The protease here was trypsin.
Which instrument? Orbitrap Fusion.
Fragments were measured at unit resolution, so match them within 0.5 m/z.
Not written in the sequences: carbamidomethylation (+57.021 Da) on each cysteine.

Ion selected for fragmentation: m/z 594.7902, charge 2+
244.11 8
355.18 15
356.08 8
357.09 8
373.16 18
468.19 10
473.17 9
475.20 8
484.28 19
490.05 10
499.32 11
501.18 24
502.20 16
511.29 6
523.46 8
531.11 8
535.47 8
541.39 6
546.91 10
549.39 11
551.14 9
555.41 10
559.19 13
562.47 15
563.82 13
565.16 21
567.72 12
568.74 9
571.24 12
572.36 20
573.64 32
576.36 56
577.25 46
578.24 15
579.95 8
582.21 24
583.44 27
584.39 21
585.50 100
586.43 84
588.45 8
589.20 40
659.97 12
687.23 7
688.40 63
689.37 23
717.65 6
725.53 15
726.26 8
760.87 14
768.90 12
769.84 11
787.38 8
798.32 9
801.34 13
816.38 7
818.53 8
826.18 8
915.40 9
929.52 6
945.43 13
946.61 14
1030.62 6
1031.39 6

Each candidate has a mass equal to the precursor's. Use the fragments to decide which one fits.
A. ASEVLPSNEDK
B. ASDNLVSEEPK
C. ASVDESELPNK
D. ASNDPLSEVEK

Answer: B
Compare the matched b and y ions: 4 for A, 13 for B, 7 for C and 3 for D.

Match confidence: 0.99
Peak assignments:
  244.11 y(2)
  355.18 y(3)-H2O
  373.16 y(3)
  501.18 b(5)
  502.20 y(4)
  559.19 y(10)++
  571.24 y(5)-H2O
  582.21 b(6)-H2O
  585.50 parent-H2O++
  589.20 y(5)
  687.23 b(7)
  688.40 y(6)
  689.37 y(6) isotope
  798.32 b(8)-H2O
  801.34 y(7)
  816.38 b(8)
  915.40 y(8)
  945.43 b(9)